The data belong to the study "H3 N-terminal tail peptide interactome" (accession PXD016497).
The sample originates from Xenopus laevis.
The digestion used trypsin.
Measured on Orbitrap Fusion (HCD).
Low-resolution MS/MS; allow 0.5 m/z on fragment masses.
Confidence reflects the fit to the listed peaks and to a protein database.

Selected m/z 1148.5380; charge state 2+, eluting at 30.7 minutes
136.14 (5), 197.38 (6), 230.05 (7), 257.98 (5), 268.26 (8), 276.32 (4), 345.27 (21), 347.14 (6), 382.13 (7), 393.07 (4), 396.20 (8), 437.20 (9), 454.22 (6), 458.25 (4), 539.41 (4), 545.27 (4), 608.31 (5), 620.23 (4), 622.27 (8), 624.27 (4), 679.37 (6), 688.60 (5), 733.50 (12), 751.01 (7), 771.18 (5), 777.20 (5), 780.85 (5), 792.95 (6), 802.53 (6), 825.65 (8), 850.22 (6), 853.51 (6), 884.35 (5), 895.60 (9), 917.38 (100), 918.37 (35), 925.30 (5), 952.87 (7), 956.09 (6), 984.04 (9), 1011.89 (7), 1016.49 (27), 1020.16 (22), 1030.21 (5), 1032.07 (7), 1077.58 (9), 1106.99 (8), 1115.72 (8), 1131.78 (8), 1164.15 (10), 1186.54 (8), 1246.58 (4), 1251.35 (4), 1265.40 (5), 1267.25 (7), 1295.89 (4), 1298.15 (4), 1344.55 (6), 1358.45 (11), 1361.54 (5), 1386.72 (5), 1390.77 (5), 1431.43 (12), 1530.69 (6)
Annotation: y3 = 347.14, y8 = 917.38, y9 = 1016.49, y11 = 1186.54, y13 = 1358.45, y21++ = 1020.16, b2 = 257.98, b4 = 454.22, y4-H2O = 458.25, b4-NH3 = 437.20, b6-NH3 = 622.27, b7-NH3 = 679.37, b15-H2O = 1361.54, a2 = 230.05, y8 isotope = 918.37
First choice: QEPVANGAGNGDAVVPTNEEAEK - good
Mods: none
Mass error: -0.0 ppm
Bonds covered: 7 of 22
Precursor neutral mass: 2295.061 Da